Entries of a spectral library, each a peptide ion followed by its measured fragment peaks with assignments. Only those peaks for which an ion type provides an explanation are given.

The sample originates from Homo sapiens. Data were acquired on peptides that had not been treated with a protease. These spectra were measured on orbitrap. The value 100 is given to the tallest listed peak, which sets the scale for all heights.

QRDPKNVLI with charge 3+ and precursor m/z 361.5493
{1082.631, 8} <prec>
{838.455, 6} <b7>
{810.456, 4} <a7>
{739.395, 2} <b6>
{721.375, 4} <b6-H2O>
{625.343, 12} <b5>
{608.322, 2} <b5-NH3>
{497.251, 2} <b4>
{439.268, 4} <internal PKNV>
{411.218, 3} <b7-NH3^2>
{410.727, 2} <b7-H2O^2>
{400.196, 31} <b3>
{383.168, 4} <b3-NH3>
{382.185, 2} <b3-H2O>
{370.199, 3} <b6^2>
{340.198, 3} <internal PKN>
{313.175, 2} <b5^2>
{268.141, 2} <b2-NH3>
{226.157, 2} <internal PK>
{214.119, 4} <internal NV>
{186.124, 8} <internal NV-CO>
{132.102, 24} <y1>
{88.040, 5} <immonium D>
{87.056, 4} <immonium N>
{86.097, 100} <immonium L/I>
{84.082, 10} <immonium K-NH3>
{84.043, 5} <immonium Q-NH3>
How sure: near certain, 99%

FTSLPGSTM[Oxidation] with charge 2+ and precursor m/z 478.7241
{508.209, 84} <y5>
{490.197, 18} <y5-H2O>
{444.209, 14} <y5-CH4SO>
{431.230, 3} <b4-H2O>
{393.145, 3} <y4-H2O>
{354.131, 4} <y3>
{343.163, 10} <internal PGST>
{336.160, 4} <b3>
{336.119, 3} <y3-H2O>
{318.146, 57} <b3-H2O>
{267.102, 31} <y2>
{249.124, 24} <b2>
{249.092, 7} <y2-H2O>
{242.113, 10} <internal PGS>
{231.113, 22} <b2-H2O>
{224.104, 6} <internal PGS-H2O>
{221.129, 43} <a2>
{203.103, 6} <y2-CH4SO>
{201.124, 9} <internal SL>
{189.088, 3} <internal TS>
{183.114, 4} <internal SL-H2O>
{173.129, 8} <internal SL-CO>
{166.054, 80} <y1>
{155.081, 11} <internal PG>
{120.081, 100} <immonium F>
{102.056, 5} <y1-CH4SO>
{86.097, 30} <immonium L/I>
{74.061, 9} <immonium T>
{70.065, 21} <immonium P>
How sure: near certain, 99%

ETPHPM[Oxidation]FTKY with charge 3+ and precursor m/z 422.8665
{1266.580, 70} <prec>
{802.382, 82} <y6>
{784.366, 5} <y6-H2O>
{738.384, 37} <y6-CH4SO>
{727.322, 4} <internal PHPM[Oxidation]FT>
{709.302, 4} <b6>
{621.311, 23} <internal PM[Oxidation]FTK>
{558.293, 18} <y4>
{493.213, 9} <internal PM[Oxidation]FT>
{470.222, 4} <y7^2>
{447.198, 11} <b4-H2O>
{438.224, 8} <y7-CH4SO^2>
{401.693, 7} <y6^2>
{392.165, 9} <internal PM[Oxidation]F>
{369.697, 4} <y6-CH4SO^2>
{310.177, 18} <y2>
{213.087, 31} <b2-H2O>
{203.103, 14} <a2>
{182.081, 39} <y1>
{136.076, 100} <immonium Y>
{120.081, 42} <immonium F>
{110.072, 49} <immonium H>
{102.055, 28} <a1>
How sure: near certain, 99%

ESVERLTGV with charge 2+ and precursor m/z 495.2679
{872.442, 3} <b8>
{860.489, 12} <y8>
{854.436, 21} <b8-H2O>
{815.420, 3} <b7>
{798.410, 6} <b7-NH3>
{797.418, 20} <b7-H2O>
{773.451, 36} <y7>
{714.369, 2} <b6>
{696.368, 16} <b6-H2O>
{686.380, 2} <a6>
{674.381, 54} <y6>
{656.374, 11} <y6-H2O>
{601.295, 2} <b5>
{583.284, 36} <b5-H2O>
{545.342, 25} <y5>
{500.286, 2} <internal ERLT>
{399.210, 2} <b7-H2O^2>
{298.140, 7} <b3-H2O>
{286.149, 2} <internal ER>
{276.156, 7} <y3>
{229.118, 2} <internal VE>
{217.082, 7} <b2>
{215.140, 1} <internal LT>
{201.123, 4} <internal VE-CO>
{199.071, 14} <b2-H2O>
{189.087, 12} <a2>
{187.107, 2} <internal SV>
{175.108, 50} <y2>
{159.113, 5} <internal SV-CO>
{159.077, 11} <internal TG>
{157.097, 5} <y2-H2O>
{118.087, 33} <y1>
{112.087, 1} <immonium R-NH3>
{102.056, 17} <a1>
{86.097, 23} <immonium L/I>
{84.045, 8} <immonium E-H2O>
{74.061, 10} <immonium T>
{72.082, 100} <immonium V>
How sure: near certain, 99%

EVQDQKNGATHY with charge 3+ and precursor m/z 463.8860
{790.386, 13} <y7>
{662.289, 43} <y6>
{645.264, 12} <y6-NH3>
{644.279, 5} <y6-H2O>
{572.758, 15} <y10-NH3^2>
{572.260, 8} <y10-H2O^2>
{548.247, 42} <y5>
{491.223, 10} <y4>
{451.211, 9} <y8-NH3^2>
{420.188, 22} <y3>
{339.166, 28} <b3-H2O>
{319.141, 52} <y2>
{301.130, 6} <y2-H2O>
{211.108, 39} <b2-H2O>
{201.124, 78} <a2>
{182.081, 9} <y1>
{136.076, 26} <immonium Y>
{110.072, 100} <immonium H>
{102.056, 12} <a1>
{101.070, 64} <immonium Q>
How sure: near certain, 99%

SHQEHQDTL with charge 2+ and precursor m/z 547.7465
{870.398, 7} <y7>
{862.350, 31} <b7>
{853.373, 8} <y7-NH3>
{852.383, 7} <y7-H2O>
{619.254, 21} <b5>
{591.267, 7} <a5>
{482.203, 7} <b4>
{473.195, 7} <b8-H2O^2>
{395.170, 9} <internal HQE>
{353.156, 13} <b3>
{244.093, 5} <internal QD>
{233.150, 14} <y2>
{225.099, 100} <b2>
{217.082, 7} <internal DT>
{197.104, 16} <a2>
{189.087, 9} <internal DT-CO>
{132.102, 4} <y1>
{110.072, 22} <immonium H>
{102.056, 3} <immonium E>
{101.071, 14} <immonium Q>
{86.097, 24} <immonium L/I>
{84.045, 12} <immonium E-H2O>
How sure: near certain, 99%